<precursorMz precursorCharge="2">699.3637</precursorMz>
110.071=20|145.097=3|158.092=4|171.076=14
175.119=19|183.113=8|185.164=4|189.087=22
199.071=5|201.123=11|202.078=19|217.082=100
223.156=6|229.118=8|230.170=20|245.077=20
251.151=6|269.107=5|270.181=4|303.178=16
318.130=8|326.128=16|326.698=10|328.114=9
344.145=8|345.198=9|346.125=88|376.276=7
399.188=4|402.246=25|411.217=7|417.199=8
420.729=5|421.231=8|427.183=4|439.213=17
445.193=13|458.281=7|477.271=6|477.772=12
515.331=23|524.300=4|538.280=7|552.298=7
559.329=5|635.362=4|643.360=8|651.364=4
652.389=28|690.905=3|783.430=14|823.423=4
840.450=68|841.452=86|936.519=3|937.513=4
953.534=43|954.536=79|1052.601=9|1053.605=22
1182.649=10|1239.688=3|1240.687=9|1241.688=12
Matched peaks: {"y1 +R": 175.12, "y3 +GA": 303.18, "y4 +V": 402.25, "y5 +I": 515.33, "y6 +H": 652.39, "y6 2+": 326.70, "y7 +M": 783.43, "y8 +G": 840.45, "y8 2+": 420.73, "y9 +L": 953.53, "y9 2+": 477.27, "y10 +V": 1052.60, "b2 +TD": 217.08, "b3 +E": 346.13, "b4 +V": 445.19, "y1-NH3": 158.09, "y6-NH3": 635.36, "y8-NH3": 823.42, "b2-H2O": 199.07, "b3-H2O": 328.11, "b4-H2O": 427.18, "a2": 189.09, "a3": 318.13, "a4": 417.20, "internal EV-CO": 201.12, "internal HI-CO": 223.16, "internal EV": 229.12, "internal DE": 245.08, "internal HI": 251.15, "internal MH": 269.11, "internal VLG": 270.18, "internal GMH": 326.13, "internal DEV": 344.15, "internal LGMH": 439.21, "imm H": 110.07}
Interpretation: TDEVLGMHIVGAR, 99%
Theoretical neutral mass: 1396.7133 Da
Precursor mass error: -0.3 ppm
Explained intensity: 63%
Bond coverage: 10 of 12
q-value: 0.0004
Precursor neutral mass: 1396.713 Da

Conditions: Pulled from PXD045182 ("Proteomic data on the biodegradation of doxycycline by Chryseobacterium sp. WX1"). The sample was prepared from Chryseobacterium sp. P567. Protease for the digest: trypsin. The peptide ions were fragmented by HCD; the mass spectrometer was Orbitrap Exploris 480.